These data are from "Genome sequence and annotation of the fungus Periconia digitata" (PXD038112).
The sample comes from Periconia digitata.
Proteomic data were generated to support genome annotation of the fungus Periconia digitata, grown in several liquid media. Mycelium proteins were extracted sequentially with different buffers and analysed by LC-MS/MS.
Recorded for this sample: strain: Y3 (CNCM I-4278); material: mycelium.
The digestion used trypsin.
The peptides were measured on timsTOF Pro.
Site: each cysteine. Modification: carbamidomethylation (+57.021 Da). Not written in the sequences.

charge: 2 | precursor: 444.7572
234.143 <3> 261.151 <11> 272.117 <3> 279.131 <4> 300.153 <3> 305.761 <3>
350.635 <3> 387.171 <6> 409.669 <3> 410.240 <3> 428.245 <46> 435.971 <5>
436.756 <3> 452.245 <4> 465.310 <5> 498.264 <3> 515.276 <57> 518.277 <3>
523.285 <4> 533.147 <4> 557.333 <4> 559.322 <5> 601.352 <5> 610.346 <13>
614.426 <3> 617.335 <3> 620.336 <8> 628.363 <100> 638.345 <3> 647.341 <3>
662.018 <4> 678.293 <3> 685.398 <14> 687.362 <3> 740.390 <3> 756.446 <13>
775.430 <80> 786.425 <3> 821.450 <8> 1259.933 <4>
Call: LKDASINK (75%)
Explained peaks: 261.15: y2, 647.34: y6, 775.43: y7, 428.25: b4, 515.28: b5, 628.36: b6, 410.24: b4-H2O, 498.26: b5-NH3, 610.35: b6-H2O